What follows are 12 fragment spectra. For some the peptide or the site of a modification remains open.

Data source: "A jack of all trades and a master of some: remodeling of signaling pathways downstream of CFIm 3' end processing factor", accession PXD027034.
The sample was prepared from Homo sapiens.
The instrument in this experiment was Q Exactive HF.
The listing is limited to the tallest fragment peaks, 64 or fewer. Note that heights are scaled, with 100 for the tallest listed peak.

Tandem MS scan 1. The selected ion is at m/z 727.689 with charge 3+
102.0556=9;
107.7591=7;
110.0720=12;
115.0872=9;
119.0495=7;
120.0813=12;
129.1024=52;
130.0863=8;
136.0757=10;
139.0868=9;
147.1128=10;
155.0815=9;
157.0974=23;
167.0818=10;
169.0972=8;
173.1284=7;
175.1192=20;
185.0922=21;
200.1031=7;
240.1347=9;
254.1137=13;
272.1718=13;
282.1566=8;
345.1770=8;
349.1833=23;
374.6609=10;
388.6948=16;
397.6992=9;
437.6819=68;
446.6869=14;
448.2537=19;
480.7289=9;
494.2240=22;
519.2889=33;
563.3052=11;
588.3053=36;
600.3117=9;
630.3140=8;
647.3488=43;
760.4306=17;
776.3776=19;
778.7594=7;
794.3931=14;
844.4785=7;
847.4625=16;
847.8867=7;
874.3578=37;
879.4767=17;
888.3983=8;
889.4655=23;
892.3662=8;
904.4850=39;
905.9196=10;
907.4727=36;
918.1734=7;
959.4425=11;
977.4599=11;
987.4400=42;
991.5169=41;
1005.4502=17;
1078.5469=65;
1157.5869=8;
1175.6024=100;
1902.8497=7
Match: unassigned

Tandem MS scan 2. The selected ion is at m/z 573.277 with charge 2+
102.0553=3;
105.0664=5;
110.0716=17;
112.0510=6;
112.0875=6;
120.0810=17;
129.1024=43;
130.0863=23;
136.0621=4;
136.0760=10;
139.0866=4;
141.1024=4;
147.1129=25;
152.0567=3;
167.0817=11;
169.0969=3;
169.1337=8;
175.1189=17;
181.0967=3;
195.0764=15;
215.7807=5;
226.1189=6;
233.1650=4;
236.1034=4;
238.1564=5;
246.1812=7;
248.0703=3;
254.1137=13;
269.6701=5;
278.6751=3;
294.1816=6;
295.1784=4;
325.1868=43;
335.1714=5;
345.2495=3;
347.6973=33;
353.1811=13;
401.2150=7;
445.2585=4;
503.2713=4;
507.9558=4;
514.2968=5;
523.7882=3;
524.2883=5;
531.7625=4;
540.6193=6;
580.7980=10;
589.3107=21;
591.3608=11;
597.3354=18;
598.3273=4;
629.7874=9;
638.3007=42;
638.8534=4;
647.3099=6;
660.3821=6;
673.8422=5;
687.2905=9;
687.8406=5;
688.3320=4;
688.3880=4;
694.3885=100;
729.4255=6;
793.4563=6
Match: none found

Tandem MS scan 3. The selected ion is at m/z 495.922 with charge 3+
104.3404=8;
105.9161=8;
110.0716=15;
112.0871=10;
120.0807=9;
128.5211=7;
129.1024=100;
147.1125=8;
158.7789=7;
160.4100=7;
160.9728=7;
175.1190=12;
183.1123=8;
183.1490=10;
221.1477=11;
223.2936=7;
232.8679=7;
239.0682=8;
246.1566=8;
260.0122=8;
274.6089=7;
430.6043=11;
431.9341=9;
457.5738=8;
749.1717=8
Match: unassigned

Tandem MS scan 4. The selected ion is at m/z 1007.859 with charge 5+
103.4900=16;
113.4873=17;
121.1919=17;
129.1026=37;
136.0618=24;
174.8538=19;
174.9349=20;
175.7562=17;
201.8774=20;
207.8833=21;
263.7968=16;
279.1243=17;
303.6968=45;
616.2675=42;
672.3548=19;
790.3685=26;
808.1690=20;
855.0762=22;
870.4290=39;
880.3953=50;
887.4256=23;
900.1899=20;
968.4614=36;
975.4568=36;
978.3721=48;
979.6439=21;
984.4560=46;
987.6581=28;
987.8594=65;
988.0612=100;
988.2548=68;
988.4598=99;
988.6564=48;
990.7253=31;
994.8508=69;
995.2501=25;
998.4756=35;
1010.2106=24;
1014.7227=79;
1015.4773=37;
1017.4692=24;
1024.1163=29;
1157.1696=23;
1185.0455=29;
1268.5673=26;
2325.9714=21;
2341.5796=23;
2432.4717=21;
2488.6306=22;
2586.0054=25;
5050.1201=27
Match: not identified

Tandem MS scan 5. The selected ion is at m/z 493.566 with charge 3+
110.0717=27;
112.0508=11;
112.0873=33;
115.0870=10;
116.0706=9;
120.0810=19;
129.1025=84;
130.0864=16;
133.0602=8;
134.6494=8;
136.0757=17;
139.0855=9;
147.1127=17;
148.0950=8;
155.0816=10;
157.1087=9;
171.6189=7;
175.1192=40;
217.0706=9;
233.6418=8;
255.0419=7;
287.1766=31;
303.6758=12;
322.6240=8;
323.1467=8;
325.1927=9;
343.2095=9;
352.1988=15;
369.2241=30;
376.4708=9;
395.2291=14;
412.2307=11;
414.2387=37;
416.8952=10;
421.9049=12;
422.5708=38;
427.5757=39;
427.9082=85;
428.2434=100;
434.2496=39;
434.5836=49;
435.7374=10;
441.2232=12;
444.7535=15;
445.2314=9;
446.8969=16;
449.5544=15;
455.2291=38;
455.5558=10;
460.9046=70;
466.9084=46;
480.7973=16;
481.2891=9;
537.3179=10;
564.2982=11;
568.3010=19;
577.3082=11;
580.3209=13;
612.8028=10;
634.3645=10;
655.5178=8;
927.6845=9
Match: unidentified

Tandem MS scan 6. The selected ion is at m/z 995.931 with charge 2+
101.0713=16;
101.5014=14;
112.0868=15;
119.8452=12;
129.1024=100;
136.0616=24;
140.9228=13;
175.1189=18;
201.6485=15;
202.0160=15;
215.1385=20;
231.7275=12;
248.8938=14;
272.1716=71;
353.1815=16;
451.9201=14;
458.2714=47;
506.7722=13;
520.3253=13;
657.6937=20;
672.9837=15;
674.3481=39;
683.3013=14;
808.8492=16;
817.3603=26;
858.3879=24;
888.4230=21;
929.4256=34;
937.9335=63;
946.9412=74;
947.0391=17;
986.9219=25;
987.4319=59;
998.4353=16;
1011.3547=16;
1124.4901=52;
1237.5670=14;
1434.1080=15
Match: no confident match

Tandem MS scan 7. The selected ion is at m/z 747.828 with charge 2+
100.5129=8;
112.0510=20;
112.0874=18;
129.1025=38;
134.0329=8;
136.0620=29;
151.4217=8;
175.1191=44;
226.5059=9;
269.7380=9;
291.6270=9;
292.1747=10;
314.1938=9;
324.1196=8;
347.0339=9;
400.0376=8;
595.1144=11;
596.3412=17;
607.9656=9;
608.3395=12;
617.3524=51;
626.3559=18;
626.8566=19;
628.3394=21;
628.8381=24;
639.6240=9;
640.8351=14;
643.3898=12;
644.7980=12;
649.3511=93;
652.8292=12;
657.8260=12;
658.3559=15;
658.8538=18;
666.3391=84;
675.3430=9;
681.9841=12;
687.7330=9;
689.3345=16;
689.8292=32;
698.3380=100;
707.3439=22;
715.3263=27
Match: no reliable match

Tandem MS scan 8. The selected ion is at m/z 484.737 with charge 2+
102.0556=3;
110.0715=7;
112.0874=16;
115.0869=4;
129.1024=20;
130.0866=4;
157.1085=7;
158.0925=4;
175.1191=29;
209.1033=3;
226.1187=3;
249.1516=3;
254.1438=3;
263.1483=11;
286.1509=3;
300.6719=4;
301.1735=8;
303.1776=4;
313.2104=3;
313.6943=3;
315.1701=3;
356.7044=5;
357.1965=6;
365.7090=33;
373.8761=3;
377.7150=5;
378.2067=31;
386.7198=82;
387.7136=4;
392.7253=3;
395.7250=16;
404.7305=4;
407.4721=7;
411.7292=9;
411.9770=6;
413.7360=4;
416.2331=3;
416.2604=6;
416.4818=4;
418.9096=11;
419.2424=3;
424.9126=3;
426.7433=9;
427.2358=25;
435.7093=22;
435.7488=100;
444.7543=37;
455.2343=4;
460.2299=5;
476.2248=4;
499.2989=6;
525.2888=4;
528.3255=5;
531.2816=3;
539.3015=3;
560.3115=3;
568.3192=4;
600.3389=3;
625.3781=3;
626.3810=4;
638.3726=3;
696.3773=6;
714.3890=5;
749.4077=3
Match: no reliable match

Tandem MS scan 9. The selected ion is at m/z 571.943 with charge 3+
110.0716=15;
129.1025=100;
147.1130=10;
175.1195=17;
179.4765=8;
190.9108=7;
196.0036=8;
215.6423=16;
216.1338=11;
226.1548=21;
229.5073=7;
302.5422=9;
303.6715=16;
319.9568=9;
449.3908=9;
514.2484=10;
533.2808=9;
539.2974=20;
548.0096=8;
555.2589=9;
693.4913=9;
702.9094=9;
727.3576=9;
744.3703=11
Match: unknown

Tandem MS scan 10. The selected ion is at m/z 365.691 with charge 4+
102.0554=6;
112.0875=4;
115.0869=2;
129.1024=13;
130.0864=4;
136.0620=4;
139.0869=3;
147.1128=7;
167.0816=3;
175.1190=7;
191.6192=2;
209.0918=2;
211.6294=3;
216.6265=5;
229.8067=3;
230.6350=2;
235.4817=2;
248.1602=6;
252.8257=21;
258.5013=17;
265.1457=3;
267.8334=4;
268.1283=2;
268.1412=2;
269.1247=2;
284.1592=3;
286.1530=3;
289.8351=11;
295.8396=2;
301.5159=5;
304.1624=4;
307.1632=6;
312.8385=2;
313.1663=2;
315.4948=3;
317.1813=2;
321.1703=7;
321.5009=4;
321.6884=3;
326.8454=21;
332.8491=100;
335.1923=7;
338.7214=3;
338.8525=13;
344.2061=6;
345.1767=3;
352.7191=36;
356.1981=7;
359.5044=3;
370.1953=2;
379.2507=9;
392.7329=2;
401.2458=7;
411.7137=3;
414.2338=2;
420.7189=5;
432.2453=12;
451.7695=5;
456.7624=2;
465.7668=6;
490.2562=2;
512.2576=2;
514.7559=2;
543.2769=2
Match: none found

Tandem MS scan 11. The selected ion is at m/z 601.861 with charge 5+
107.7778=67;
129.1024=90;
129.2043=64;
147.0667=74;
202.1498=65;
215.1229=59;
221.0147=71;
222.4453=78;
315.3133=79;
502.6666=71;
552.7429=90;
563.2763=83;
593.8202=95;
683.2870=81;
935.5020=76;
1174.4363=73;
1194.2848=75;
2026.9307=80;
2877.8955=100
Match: none found

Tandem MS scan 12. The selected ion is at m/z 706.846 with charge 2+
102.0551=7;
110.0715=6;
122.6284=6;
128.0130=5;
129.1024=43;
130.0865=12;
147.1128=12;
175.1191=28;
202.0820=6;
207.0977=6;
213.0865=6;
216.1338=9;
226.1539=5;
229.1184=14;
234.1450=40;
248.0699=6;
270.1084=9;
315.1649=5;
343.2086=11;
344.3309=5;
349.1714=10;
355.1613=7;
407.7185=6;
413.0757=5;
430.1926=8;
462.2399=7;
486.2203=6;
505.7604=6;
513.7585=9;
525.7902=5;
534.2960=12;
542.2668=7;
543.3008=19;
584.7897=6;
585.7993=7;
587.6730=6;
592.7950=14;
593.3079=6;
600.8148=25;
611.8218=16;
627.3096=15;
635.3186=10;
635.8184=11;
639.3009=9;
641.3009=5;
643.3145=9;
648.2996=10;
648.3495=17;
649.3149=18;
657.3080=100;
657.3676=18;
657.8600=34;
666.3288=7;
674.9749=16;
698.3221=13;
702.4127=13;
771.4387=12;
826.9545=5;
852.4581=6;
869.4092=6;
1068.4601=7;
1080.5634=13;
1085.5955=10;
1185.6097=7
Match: unidentified